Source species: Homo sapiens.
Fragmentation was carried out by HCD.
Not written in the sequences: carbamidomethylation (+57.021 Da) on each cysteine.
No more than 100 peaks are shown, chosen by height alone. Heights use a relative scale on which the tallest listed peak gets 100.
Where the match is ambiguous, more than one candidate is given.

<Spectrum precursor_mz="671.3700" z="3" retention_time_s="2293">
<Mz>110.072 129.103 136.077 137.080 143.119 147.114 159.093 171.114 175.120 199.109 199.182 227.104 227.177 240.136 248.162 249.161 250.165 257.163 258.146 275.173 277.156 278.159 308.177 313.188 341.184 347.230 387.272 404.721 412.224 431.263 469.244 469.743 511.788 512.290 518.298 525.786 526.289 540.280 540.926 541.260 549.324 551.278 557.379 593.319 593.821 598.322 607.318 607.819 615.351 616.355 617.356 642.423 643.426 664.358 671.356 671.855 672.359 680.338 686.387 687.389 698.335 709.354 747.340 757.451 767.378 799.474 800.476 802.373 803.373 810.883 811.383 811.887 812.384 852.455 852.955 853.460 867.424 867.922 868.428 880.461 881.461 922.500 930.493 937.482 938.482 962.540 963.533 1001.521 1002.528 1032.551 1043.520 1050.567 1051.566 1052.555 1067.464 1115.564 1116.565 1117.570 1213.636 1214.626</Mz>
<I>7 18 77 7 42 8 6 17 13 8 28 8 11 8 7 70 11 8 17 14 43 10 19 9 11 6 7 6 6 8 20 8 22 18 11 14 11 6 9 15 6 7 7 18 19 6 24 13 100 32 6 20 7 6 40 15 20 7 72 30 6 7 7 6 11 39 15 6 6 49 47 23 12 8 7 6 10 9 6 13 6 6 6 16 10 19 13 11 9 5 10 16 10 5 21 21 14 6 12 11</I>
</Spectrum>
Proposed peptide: GISLKHGDEIYIAPSGVQK, 99%
Mods: none | Formula: C90H146N24O28 | Calculated monoisotopic mass: 2011.0738 Da | Error: +7.1 ppm | Intensity explained: 55% | Bond coverage: 12 of 18
Fragment ions: 110.072 (imm(H)), 129.103 (y1-H2O), 136.077 (imm(Y)), 137.080 (imm(Y) iso1), 143.119 (a2), 147.114 (y1), 171.114 (b2), 240.136 (b3-H2O), 249.161 (int IY-CO), 250.165 (int IY-CO iso1), 257.163 (y2-H2O), 258.146 (b3), 275.173 (y2), 277.156 (int IY), 278.159 (int IY iso1), 308.177 (y6(2+)), 341.184 (int PSGV), 404.721 (b8(2+)), 431.263 (y4), 469.244 (b9(2+)), 469.743 (b9(2+) iso1), 518.298 (y5), 525.786 (b10(2+)), 526.289 (b10(2+) iso1), 598.322 (y6-NH3), 607.318 (b11(2+)), 607.819 (b11(2+) iso1), 615.351 (y6), 616.355 (y6 iso1), 617.356 (y6 iso2), 686.387 (y7), 687.389 (y7 iso1), 799.474 (y8), 800.476 (y8 iso1), 937.482 (b9), 938.482 (b9 iso1), 962.540 (y9), 1032.551 (b10-H2O), 1050.567 (b10), 1051.566 (b10 iso1), 1213.636 (b11)